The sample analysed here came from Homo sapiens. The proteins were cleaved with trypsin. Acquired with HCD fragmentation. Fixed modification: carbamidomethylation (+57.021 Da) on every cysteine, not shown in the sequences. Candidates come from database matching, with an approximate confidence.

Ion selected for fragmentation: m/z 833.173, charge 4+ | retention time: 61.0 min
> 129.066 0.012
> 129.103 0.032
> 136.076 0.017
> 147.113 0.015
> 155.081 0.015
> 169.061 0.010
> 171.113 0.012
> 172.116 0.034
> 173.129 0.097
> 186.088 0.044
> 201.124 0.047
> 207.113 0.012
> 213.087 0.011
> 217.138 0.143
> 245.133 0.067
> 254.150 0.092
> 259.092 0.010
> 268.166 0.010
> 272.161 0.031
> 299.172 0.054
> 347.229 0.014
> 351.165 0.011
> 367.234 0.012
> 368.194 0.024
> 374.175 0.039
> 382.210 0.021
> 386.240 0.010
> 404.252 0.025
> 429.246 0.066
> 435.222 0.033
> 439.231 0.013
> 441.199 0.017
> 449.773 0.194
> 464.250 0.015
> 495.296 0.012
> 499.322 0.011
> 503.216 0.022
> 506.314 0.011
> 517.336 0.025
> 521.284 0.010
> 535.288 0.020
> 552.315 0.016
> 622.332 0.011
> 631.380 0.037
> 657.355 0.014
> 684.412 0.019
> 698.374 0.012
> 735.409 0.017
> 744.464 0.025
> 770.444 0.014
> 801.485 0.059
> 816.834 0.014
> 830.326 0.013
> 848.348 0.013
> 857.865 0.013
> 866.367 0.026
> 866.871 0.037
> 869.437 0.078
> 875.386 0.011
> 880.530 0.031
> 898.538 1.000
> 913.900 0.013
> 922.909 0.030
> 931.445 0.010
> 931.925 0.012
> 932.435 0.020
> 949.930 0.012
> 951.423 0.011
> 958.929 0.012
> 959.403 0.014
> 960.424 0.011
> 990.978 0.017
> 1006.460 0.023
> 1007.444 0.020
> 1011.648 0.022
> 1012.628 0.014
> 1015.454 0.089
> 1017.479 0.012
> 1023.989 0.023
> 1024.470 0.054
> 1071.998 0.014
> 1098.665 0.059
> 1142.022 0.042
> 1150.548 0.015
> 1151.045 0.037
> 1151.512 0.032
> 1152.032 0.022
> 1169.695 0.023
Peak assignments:
| m/z | ion |
|---|---|
| 129.103 | y1-18 |
| 147.113 | y1 |
| 155.081 | internal PG |
| 171.113 | internal LG |
| 173.129 | internal SL-28 |
| 186.088 | internal GQ |
| 201.124 | internal SL |
| 217.138 | a2 |
| 245.133 | b2 |
| 254.150 | internal LAS-18 |
| 259.092 | internal EE |
| 268.166 | internal LPG |
| 272.161 | internal LAS |
| 299.172 | internal LGQ |
| 347.229 | y3 |
| 374.175 | b3 |
| 382.210 | internal PGLN |
| 386.240 | y4-18 |
| 404.252 | y4 |
| 449.773 | y9(2+) |
| 495.296 | internal PGLNL |
| 499.322 | y5-18 |
| 503.216 | b4 |
| 506.314 | y10(2+) |
| 517.336 | y5 |
| 552.315 | internal PGLNLG |
| 631.380 | y6 |
| 744.464 | y7 |
| 801.485 | y8 |
| 816.834 | b14-18(2+) |
| 830.326 | b7-18 |
| 848.348 | b7 |
| 866.367 | b15-18(2+) |
| 866.871 | b15-17(2+) |
| 875.386 | b15(2+) |
| 880.530 | y9-18 |
| 898.538 | y9 |
| 922.909 | b16-18(2+) |
| 931.925 | b16(2+) |
| 951.423 | b17-18(2+) |
| 960.424 | b17(2+) |
| 1015.454 | b18-18(2+) |
| 1024.470 | b18(2+) |
| 1071.998 | b19-18(2+) |
| 1098.665 | y11 |
| 1151.045 | b21-18(2+) |
| 1151.512 | b21-17(2+) |
| 1169.695 | y12 |
Ranking:
1. MIEEDTEEEEEKASVLGQLASLPGLNLGSLK (confidence 0.99)
Modifications: none | Monoisotopic mass: 3328.6596 Da | Explained intensity: 77% | Bond coverage: 19 of 30 | Source protein: Complexin-3 (CPLX3, Q8WVH0) | Measured neutral mass: 3328.663 Da | Order taken from the database: M1-I2, D5-E7, E8-V15, S29-L30